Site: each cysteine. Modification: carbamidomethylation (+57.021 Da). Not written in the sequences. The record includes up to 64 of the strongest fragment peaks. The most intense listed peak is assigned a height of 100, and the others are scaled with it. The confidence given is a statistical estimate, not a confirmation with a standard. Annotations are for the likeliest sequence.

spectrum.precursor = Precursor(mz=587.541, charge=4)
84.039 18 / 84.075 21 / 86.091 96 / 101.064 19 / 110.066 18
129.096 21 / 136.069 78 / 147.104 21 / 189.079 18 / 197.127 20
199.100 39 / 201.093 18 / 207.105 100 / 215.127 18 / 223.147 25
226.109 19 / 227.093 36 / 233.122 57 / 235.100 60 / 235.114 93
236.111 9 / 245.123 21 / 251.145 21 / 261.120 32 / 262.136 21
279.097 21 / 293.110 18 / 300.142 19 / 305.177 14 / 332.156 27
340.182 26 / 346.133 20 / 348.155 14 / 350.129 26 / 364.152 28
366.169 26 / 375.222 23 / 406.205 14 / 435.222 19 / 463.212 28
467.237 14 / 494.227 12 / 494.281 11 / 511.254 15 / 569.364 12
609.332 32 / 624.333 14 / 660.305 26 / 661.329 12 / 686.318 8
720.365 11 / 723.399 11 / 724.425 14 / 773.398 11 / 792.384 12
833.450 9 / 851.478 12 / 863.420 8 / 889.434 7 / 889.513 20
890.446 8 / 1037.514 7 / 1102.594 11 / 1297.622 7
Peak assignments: 262.136 y_2+ +DK, 375.222 y_3+ +I, 609.332 y_5+ +PH, 305.177 y_5++, 851.478 y_7+ +LE, 1037.514 y_9+ +DA, 511.254 y_13+++, 364.152 b_3+ +AYE, 494.281 y_4-H2O+, 720.365 y_6-H2O+, 833.450 y_7-H2O+, 346.133 b_3-H2O+
Top hit: AYELPELPYAYDALEPHIDK
Confidence in the match: strong, 90%
Also possible: none found
Chemical formula: C110H159N23O34 | Monoisotopic mass: 2346.1420 Da | Explained intensity: 13% | Cleavages seen: 7 of 19 | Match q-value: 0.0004 | From protein: Superoxide dismutase [Mn] (sodA, P54375) | Residues: 2-21 | Protein's organism: Bacillus subtilis | Observed mass: 2346.135 Da | Order not fixed by the main ion series: A1-E3, L4-L7, P8-Y11, D12-A13, L14-E15, P16-H17, D19-K20

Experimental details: The sample was taken from Bacillus subtilis. Sample details: extract: phosphopeptide enrichment. Protease for the digest: trypsin. MS used: TripleTOF 5600.